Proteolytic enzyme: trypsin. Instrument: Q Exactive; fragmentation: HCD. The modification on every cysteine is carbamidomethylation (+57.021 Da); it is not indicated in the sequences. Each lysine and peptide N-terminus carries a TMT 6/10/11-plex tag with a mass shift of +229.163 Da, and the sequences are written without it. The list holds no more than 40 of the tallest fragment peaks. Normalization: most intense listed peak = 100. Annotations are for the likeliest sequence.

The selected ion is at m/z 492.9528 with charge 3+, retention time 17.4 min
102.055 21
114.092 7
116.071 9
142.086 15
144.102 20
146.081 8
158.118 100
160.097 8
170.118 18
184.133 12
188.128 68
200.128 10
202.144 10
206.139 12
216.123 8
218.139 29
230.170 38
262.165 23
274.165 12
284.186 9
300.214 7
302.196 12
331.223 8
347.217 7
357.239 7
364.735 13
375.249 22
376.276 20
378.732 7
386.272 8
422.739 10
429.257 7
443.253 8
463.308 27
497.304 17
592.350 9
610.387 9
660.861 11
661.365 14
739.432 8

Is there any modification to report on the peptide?
No reportable modification.

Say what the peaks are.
{"y1 +K": 376.276, "y2 +S": 463.308, "y3 +E": 592.350, "b1 +R": 386.272, "b4++ +QLE": 378.732, "b5++ +E": 443.253, "b2-NH3": 497.304, "b3-NH3": 610.387, "b4-NH3": 739.432, "imm(E)": 102.055, "intact tag": 230.170}

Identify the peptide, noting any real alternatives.
RQLEEESK (99%)

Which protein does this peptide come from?
Myosin-4 (Myh4, Q5SX39), residues 1321 to 1328; number of other genes with the same peptide: 1.